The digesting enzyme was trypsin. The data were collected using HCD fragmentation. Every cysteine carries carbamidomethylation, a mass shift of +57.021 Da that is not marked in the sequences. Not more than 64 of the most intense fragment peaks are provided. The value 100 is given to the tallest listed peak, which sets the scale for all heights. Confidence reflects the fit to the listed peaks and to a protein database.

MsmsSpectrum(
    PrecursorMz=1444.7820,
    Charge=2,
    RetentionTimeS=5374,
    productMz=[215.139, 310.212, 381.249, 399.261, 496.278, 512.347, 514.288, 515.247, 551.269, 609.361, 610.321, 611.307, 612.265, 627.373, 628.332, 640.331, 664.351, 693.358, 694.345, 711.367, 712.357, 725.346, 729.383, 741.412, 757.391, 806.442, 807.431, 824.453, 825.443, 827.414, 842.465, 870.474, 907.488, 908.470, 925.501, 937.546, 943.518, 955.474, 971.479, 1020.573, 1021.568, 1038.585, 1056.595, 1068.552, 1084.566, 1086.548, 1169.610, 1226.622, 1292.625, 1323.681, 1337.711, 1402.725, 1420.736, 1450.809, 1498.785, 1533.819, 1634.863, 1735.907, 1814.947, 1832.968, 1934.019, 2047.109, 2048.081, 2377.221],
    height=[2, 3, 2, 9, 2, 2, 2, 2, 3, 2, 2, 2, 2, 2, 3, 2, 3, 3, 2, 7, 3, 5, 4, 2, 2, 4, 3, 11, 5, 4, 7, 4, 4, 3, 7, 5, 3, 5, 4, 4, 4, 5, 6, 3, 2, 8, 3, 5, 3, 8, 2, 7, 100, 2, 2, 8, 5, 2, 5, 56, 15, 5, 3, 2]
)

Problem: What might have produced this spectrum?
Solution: ITIAIN(deam)NTLTPTTLPPGTIQYLTDTSK (confidence 0.98)

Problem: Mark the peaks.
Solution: {"551.269": "y5", "664.351": "y6", "827.414": "y7", "955.474": "y8", "1068.552": "y9", "1169.610": "y10", "1226.622": "y11", "1323.681": "y12", "1420.736": "y13", "1533.819": "y14", "1634.863": "y15", "1735.907": "y16", "1832.968": "y17", "1934.019": "y18", "2047.109": "y19", "2377.221": "y22", "1337.711": "y25++", "215.139": "b2", "399.261": "b4", "512.347": "b5", "627.373": "b6", "741.412": "b7", "842.465": "b8", "1056.595": "b10", "1402.725": "y13-H2O", "1814.947": "y17-H2O", "908.470": "y17-NH3++", "310.212": "b3-H2O", "381.249": "b4-H2O", "609.361": "b6-H2O", "824.453": "b8-H2O", "825.443": "b8-NH3", "937.546": "b9-H2O", "1038.585": "b10-H2O", "1450.809": "b14-H2O"}

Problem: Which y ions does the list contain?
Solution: y5, y6, y7, y8, y9, y10, y11, y12, y13, y14, y15, y16, y17, y18, y19, y22 and y25.